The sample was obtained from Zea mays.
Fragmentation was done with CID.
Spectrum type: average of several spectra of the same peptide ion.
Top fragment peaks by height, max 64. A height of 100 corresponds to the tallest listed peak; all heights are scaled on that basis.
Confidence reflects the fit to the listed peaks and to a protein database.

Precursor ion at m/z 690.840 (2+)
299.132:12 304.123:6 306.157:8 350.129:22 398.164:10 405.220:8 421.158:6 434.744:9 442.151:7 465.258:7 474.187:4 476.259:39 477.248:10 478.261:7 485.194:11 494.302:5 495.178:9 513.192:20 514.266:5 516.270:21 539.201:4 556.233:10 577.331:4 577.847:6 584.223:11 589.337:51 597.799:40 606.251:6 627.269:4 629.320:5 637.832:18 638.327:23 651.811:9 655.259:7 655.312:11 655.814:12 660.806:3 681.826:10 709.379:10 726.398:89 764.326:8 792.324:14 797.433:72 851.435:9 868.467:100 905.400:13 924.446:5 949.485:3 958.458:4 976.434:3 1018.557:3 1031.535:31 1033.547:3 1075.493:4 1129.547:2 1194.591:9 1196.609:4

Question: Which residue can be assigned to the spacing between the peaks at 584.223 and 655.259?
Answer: Observed 71.036, residue mass 71.037, matched to alanine (A).

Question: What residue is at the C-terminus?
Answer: It is arginine (R).

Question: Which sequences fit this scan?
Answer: ADYYAAHLAVMR, near certain, 99%

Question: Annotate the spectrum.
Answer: 306.157 (y2), 405.220 (y3), 476.259 (y4), 589.337 (y5), 726.398 (y6), 797.433 (y7), 868.467 (y8), 434.744 (y8(2+)), 1031.535 (y9), 516.270 (y9(2+)), 1194.591 (y10), 597.799 (y10(2+)), 655.312 (y11(2+)), 350.129 (b3), 513.192 (b4), 584.223 (b5), 655.259 (b6), 792.324 (b7), 905.400 (b8), 976.434 (b9), 1075.493 (b10), 709.379 (y6-NH3), 851.435 (y8-NH3), 495.178 (b4-H2O), 485.194 (a4), 556.233 (a5), 627.269 (a6), 764.326 (a7), 681.826 (precursor-H2O(2+)), 398.164 (int. YYA), 442.151 (int. DYY), 655.814 (y11(2+)+i)

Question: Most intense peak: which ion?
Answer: The peak at m/z 868.467 belongs to y8, i.e. the last 8 residues (AAHLAVMR), charge 1+.

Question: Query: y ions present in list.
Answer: y2, y3, y4, y5, y6, y7, y8, y9, y10 and y11.

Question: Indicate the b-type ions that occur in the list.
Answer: b3, b4, b5, b6, b7, b8, b9 and b10.

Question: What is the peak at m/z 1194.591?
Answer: m/z 1194.591 is due to y10, that is, the last 10 residues (YYAAHLAVMR), charge 1+.